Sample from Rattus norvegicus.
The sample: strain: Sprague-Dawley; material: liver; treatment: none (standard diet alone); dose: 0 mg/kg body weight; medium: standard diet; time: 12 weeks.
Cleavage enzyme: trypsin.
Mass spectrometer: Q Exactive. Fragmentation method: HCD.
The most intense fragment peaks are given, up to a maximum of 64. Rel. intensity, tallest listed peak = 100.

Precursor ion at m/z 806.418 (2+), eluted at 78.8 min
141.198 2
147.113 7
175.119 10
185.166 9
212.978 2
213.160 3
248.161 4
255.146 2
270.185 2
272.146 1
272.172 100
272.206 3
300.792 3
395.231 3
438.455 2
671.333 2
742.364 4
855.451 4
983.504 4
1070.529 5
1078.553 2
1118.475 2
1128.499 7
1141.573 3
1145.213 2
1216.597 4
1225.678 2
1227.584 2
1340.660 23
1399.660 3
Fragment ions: y(1)+ +R = 175.12; y(2)+ +P = 272.17; y(5)+ +HFD = 671.33; y(6)+ +A = 742.36; y(7)+ +L = 855.45; y(8)+ +Q = 983.50; y(9)+ +S = 1070.53; y(10)+ +A = 1141.57; y(13)+ +GSN = 1399.66; b(2)+ +IV = 213.16; b(3)+ +G = 270.19; b(11)+ = 1078.55; b(13)+ +FD = 1340.66; y(2)-NH3+ = 255.15; a(2)+ = 185.17
Best hit: IVGSNASQLAHFDPR (confident, 99%)
PTMs: none
Monoisotopic mass: 1610.8165 Da
Matched intensity: 78%
Cleavages seen: 11 of 14
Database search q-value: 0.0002